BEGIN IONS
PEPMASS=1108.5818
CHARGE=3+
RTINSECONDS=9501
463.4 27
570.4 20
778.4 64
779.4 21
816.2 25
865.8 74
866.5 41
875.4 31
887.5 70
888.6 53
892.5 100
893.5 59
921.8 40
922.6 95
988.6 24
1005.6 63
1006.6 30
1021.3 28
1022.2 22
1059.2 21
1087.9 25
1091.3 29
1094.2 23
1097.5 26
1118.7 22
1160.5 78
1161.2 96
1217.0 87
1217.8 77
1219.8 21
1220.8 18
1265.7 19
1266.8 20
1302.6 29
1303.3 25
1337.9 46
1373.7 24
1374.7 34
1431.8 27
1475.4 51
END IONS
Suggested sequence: (+229.16)-QLVTSEPEM(+15.99)IGAEVISEFLINGEESK(+229.16)
Est. probability: 90%
Modifications: a TMT 6/10/11-plex tag on the N-terminus, oxidation on M9 and a TMT 6/10/11-plex tag on K26; Elemental formula: C140[13C]8H241N31[15N]2O50S; Mass error: -0.7 ppm; Explained intensity: 55%; Bond coverage: 13 of 25; Taxon: Homo sapiens; Observed mass: 3322.724 Da; Stretches of unproven order: Q1-V3, T4-E6, P7-I10, G11-E13, S16-E17, S25-K26
Annotation: 463.4 y2 | 778.4 y5 | 892.5 y6 | 1005.6 y7 | 1118.7 y8 | 1265.7 y9 | 570.4 b3 | 887.5 b6 | 1373.7 b10 | 816.2 b13^2 | 865.8 b14^2 | 921.8 b15^2 | 1160.5 b19^2 | 1217.0 b20^2 | 1302.6 b22^2 | 988.6 y7-17 | 1021.3 b17-18^2 | 1097.5 y18-17^2 or y18-18^2 | 779.4 y5 isotope | 893.5 y6 isotope | 1006.6 y7 isotope

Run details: Organism: Homo sapiens. Proteins were proteolysed with trypsin. Precursors were fragmented using CID; instrument: Orbitrap Fusion Lumos. Fragment masses are of low resolution, good to about 0.5 m/z.